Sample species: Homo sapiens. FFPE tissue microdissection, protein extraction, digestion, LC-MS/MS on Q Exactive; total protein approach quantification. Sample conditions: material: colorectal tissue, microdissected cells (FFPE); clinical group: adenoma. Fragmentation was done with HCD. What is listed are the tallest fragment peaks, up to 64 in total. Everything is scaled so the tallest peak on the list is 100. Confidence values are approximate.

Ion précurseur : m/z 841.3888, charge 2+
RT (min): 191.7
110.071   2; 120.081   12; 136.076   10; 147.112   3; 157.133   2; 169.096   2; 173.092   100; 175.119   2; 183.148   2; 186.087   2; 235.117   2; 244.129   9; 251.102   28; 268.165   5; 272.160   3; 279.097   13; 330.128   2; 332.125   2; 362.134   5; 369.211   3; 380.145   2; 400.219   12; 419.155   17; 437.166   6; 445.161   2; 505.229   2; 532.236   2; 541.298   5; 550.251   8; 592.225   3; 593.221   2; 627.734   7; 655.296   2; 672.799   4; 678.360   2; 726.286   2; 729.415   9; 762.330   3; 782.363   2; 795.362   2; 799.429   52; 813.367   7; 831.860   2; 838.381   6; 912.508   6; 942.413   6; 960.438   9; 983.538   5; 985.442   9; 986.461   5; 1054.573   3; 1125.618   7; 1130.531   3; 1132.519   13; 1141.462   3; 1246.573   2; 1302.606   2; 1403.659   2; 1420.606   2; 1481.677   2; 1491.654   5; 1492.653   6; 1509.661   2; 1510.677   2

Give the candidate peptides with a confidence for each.
1. DYTGLFFC(+57.02)HPLSAPG [0.99]

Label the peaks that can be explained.
immonium H 110.071, immonium F 120.081, immonium Y 136.076, int. AP 169.096, y2 173.092, int. HP 235.117, y3 244.129, a2 251.102, int. TGL 272.160, b2 279.097, b3-H2O 362.134, int. PLSA 369.211, b3 380.145, b4-H2O 419.155, b4 437.166, int. FC(+57.02)H 445.161, b5-H2O 532.236, y6 541.298, b5 550.251, y7 678.360, y8 838.381, y9 985.442, y10 1132.519, b9 1141.462, y12 1302.606, y13 1403.659, a13 1481.677, b13-H2O 1491.654, b13-H2O+i 1492.653, b13 1509.661, b13+i 1510.677

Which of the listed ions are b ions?
b2, b3, b4, b5, b9 and b13.

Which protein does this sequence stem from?
Cadherin-17 (CDH17, Q12864), residues 670 to 684.

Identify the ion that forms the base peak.
m/z 173.092 represents y2, namely the last 2 residues (PG), charge 1+.

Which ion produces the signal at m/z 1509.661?
Ion b13 is the peak at m/z 1509.661: the first 13 residues (DYTGLFFCHPLSA), charge 1+.